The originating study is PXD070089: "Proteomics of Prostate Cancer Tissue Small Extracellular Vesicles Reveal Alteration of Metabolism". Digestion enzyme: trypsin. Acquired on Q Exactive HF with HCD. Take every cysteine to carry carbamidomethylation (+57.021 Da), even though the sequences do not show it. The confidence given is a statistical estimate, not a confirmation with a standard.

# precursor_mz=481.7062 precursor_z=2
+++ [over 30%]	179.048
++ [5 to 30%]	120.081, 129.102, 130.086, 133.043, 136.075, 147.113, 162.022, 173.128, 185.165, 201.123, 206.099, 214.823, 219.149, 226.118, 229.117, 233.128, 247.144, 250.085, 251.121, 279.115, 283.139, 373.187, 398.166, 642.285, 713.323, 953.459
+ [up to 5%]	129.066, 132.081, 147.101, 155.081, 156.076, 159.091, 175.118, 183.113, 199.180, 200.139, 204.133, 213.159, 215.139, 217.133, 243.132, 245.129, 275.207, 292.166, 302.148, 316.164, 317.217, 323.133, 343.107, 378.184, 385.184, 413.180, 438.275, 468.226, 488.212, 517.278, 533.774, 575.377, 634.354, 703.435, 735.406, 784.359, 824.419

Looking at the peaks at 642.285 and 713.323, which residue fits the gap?
They sit 71.038 apart, and that matches alanine (A) (residue mass 71.037).

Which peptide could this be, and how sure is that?
DPQGPFAAC
Probability: 0.95
Alternatives: none

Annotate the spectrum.
179.048 = y1, 133.043 = imm. C(cam), 120.081 = imm. F, 250.085 = y2, 713.323 = b7, 642.285 = b6, 283.139 = internal PQG, 373.187 = internal GPFA, 398.166 = b4, 302.148 = internal GPF, 316.164 = internal PFA, 784.359 = b8, 323.133 = b3-H2O

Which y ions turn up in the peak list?
y1 and y2.